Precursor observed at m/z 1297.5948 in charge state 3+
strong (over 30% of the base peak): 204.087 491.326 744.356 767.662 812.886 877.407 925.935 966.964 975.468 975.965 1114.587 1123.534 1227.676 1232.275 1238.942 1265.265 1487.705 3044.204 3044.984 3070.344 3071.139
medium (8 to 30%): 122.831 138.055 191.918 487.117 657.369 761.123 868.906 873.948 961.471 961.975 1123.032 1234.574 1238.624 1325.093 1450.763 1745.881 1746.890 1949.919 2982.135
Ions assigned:
657.37: y7
744.36: b12++
812.89: b13++
877.41: b14++
925.94: b15++
975.47: b16++
975.97: b16++ isotope
1114.59: b7
1123.03: b19-H3PO4++
1123.53: b19-H3PO4++ isotope
1227.68: y13
1450.76: y16-H3PO4
1487.71: b12
1949.92: b16
Best match: (tmtpro)-SRPPEQDGSGGDHEPVPS(ph)EPGS(ph)PTTTVAATAAAPR
Match probability: 0.90
Molecular formula: C150[13C]7H251N45[15N]2O64P2 | Precursor mass error: +3.7 ppm | Share of listed intensity explained: 42% | Cleavages seen: 8 of 34 | Protein: Family with sequence similarity 8, member A1 (Fam8a1, Q3URQ4) | Taxon: Mus musculus | Neutral mass: 3889.763 Da | Residues the ladder does not order: S1-D7, G8-D12, P17-S22, P23-A28, A29-R35

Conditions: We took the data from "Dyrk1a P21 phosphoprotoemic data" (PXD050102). The specimen is from Mus musculus. Sample details: material: whole brain; time: postnatal day 21; extract: phosphopeptide immunoaffinity enrichment. Digestion protease: trypsin. The instrument was Orbitrap Fusion, and the fragmentation method was HCD.